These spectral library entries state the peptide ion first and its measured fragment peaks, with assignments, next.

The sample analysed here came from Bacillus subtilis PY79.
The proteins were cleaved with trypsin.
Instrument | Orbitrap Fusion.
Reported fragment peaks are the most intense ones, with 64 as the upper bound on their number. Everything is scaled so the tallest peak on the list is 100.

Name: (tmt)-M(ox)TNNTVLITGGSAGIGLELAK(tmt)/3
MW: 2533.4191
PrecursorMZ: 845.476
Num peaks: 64
110.07 6
120.08 2
136.08 4
143.12 2 internal-GI-CO
159.09 3
171.11 2 internal-GI
176.16 5
178.24 3
183.11 4
188.16 4
197.13 2
216.10 2 internal-TN
230.17 35 cleaved tag
248.18 19
259.27 100
315.26 4
343.26 5
376.28 28 y1+
413.18 2
423.27 2
443.28 2
447.31 16 y2+
456.34 2
489.36 6
510.78 2
528.33 2
560.40 11 y3+
586.41 3
593.35 2
606.35 2
642.34 2 b4-CH4SO+
656.47 2
675.42 2
689.44 10 y4+
706.34 3 b4+
721.37 2
742.43 2
743.39 5 b5-CH4SO+
772.35 3
789.38 21 b5-H2O+
802.53 5 y5+
807.39 24 b5+
813.60 5
814.47 2
836.40 3
842.46 9 b6-CH4SO+
859.55 19 y6+
878.46 3 a6+
888.44 15 b6-H2O+
902.45 2
906.46 32 b6+
923.43 2
955.54 10 b7-CH4SO+
994.47 7
1019.54 23 b7+
1029.65 7 y8+
1068.63 5 b8-CH4SO+
1107.56 2
1132.63 6 b8+
1233.68 2 b9+
1301.76 2 y12+
1504.96 3
2073.12 2
2534.52 2
Confidence in the match: very high, 99%

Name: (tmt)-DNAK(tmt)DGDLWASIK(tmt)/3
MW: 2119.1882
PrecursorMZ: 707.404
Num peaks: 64
110.07 3
120.08 2
136.08 2
159.09 1 imm W
176.16 4
188.16 2
230.17 28 cleaved tag
248.18 7
259.27 100
273.21 2
301.24 1
329.24 1
345.20 2 b1+
360.21 2
376.28 16 y1+
435.29 1
459.24 1 b2+
463.31 6
473.29 1
489.36 3 y2+
504.34 2
508.83 2
517.34 1
565.85 2
576.39 11 y3+
587.34 2
600.36 4
625.39 1
629.42 1 y4-H2O+
647.43 7 y4+
700.42 2
701.44 2
702.43 2
714.47 14
716.43 1
772.47 1
807.42 1 b11-H2O++
816.43 1 b11++
827.56 1
830.42 1
833.51 3 y5+
844.44 1
845.44 3
873.60 2
946.59 4 y6+
973.55 3
981.59 2
982.04 4
988.63 2
1002.57 12 b5+
1016.48 3
1088.59 1
1118.64 2 y8+
1131.69 9
1174.61 26 b7+
1233.67 1 y9+
1245.71 8
1255.76 1
1256.75 2
1287.68 7
1317.75 6
1430.84 4
1445.78 4 a9+
1473.78 4 b9+
Confidence in the match: very high, 99%